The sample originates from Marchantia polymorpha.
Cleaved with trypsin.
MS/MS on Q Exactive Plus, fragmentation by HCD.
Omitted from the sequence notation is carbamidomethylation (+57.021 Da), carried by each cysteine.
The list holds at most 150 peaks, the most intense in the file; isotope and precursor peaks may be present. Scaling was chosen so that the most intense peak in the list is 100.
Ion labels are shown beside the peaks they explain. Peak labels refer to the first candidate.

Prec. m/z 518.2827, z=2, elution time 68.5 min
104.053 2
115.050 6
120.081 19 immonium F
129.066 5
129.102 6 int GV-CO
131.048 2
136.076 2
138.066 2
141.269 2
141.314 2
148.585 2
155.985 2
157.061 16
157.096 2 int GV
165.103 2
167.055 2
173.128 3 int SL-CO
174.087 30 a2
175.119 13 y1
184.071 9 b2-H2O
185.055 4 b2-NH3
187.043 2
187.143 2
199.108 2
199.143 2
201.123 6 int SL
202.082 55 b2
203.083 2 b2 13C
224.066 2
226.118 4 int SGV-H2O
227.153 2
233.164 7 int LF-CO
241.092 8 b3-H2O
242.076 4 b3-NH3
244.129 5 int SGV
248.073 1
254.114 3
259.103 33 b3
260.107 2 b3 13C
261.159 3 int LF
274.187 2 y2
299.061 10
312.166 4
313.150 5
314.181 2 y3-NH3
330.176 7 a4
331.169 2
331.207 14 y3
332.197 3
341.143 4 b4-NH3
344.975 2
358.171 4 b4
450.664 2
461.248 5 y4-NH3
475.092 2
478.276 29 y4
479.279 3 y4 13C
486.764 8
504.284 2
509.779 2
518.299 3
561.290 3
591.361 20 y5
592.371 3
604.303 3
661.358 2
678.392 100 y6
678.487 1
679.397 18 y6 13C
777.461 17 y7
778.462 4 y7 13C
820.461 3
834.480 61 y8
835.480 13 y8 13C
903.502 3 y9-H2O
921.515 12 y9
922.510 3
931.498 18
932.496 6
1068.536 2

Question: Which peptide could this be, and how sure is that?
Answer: NSGVSLFGVR
Certainty: firm